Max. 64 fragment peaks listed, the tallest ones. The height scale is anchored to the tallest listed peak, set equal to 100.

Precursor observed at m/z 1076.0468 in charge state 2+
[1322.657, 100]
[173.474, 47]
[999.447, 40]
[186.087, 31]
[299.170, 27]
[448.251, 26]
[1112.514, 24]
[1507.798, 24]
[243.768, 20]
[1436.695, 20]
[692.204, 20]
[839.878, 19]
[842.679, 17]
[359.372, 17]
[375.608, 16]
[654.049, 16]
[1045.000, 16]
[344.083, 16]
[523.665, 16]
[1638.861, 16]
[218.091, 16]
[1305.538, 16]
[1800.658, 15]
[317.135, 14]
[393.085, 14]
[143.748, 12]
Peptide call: GQILTMANPIIGN(-nh3)GGAPDTTAR
Estimated confidence: 0.35
Assignments:
448.251  y4
999.447  y11
1112.514  y12
1322.657  y14
1436.695  y15
186.087  b2
299.170  b3

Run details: The sample was obtained from Mus musculus. Ribosome-enriched fractions briefly run into 1D SDS gel, reduced (DTT), alkylated (iodoacetamide), in-gel trypsin digested; nano-LC on 500 mm x 75 µm C18 column (Ultimate 3000) with Orbitrap Fusion, DDA and DIA acquisition. Experimental condition: strain: CD-1 IGS. Proteolytic enzyme: trypsin. Instrument = Orbitrap Fusion.